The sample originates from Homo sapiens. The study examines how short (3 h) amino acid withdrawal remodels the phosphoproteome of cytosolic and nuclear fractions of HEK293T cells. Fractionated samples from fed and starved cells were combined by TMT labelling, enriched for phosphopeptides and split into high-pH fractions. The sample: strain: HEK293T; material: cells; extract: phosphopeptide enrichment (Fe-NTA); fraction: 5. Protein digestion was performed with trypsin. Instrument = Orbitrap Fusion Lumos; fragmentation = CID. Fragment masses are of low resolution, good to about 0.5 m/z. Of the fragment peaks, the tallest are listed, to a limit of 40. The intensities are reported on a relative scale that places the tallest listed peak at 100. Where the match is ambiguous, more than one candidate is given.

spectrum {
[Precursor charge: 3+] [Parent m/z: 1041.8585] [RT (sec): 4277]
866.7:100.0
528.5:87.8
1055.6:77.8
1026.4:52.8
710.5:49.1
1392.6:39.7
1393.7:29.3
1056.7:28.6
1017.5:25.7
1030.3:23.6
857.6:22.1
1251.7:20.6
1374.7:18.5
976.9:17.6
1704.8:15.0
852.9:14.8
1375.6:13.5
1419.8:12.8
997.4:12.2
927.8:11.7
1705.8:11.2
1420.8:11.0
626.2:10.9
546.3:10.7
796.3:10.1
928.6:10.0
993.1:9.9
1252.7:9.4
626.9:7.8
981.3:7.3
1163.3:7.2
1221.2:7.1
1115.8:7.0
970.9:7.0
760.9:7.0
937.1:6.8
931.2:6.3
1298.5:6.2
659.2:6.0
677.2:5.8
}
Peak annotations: 528.5 y8^2 | 546.3 y3 | 626.2 y10^2 | 710.5 y12^2 | 760.9 y13^2 | 852.9 b14^2 or b15-H3PO4^2 | 857.6 y15-H2O^2 | 866.7 y15^2 | 976.9 b17-H2O^2 or b17-NH3^2 | 981.3 y17^2 | 1026.4 b18-H2O^2 | 1055.6 y8 | 1056.7 y8 13C | 1115.8 y20^2 | 1251.7 y10 | 1252.7 y10 13C | 1374.7 b25^2 or b11-H2O | 1392.6 b11 | 1393.7 b11 13C | 1419.8 y12 | 1420.8 y12 13C | 1704.8 b14 | 1705.8 b14 13C
Best candidate: (+229.16)-TPT(+79.97)PSTPGDTQPNTPAPVPPAEDGIK(+229.16) - low, 45%; or (+229.16)-T(+79.97)PTPSTPGDTQPNTPAPVPPAEDGIK(+229.16) - very low, 20%; or (+229.16)-TPTPST(+79.97)PGDTQPNTPAPVPPAEDGIK(+229.16) - very low, 15%; or (+229.16)-TPTPS(+79.97)TPGDTQPNTPAPVPPAEDGIK(+229.16) - very low, 5%
Source protein: Chromodomain-helicase-DNA-binding protein 4 (CHD4, Q14839)
Taxon: Homo sapiens